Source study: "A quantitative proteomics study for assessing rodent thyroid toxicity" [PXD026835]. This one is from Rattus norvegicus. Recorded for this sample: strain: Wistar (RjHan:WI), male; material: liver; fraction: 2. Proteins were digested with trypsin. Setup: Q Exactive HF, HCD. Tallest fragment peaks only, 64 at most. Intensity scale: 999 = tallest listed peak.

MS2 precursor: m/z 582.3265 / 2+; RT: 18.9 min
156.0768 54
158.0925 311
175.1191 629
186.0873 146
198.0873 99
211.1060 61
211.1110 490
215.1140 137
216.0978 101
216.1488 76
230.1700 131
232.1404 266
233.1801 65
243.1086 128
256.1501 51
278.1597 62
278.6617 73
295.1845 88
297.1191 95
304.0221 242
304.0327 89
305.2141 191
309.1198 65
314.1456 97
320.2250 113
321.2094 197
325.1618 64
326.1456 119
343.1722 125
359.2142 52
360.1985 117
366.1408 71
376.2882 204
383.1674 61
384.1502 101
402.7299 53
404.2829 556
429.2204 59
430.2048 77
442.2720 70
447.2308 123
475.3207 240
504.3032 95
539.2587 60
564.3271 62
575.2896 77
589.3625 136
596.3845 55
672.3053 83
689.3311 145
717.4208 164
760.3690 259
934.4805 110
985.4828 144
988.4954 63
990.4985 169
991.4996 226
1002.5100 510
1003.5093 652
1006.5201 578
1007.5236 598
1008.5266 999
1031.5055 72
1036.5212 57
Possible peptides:
* [TMTpro]-VANQSQGR (very strong)
Modifications: a TMTpro tag on the N-terminus | Formula: C41[13C]7H83N15[15N]2O16 | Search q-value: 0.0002 | Residues the ladder does not order: none
Peak assignments:
y1-NH3	158.0925
y1	175.1191
y2-NH3	215.1140
y2	232.1404
cleaved tag	305.2141
internal ANQ	314.1456
y3-NH3	343.1722
y3	360.1985
a1	376.2882
b1	404.2829
y4-H2O	429.2204
y4-NH3	430.2048
y4	447.2308
b2	475.3207
y5	575.2896
b3	589.3625
y6-NH3	672.3053
y6	689.3311
b4	717.4208
y7	760.3690